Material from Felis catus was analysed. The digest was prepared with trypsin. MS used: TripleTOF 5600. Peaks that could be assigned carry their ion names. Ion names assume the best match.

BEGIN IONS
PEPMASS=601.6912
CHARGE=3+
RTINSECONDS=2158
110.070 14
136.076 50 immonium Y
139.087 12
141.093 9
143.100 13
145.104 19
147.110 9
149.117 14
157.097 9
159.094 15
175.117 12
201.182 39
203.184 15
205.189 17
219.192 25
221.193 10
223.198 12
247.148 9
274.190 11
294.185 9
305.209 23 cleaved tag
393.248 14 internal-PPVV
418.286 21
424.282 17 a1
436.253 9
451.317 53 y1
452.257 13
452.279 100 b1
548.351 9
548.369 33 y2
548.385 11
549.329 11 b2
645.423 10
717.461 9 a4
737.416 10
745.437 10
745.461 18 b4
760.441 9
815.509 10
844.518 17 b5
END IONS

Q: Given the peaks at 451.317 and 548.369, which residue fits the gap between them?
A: The spacing comes out at 97.052. That corresponds to proline (P), residue mass 97.053.

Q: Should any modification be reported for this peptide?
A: Yes, as follows: an iTRAQ 8-plex tag on the N-terminus and an iTRAQ 8-plex tag on K10.

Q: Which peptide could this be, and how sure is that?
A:
1. (+304.21)-FPPVVFYTPK(+304.21), 0.99

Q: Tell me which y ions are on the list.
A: y1 and y2.

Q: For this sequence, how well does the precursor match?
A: Theory gives m/z 601.6937; the error is then -4.1 ppm.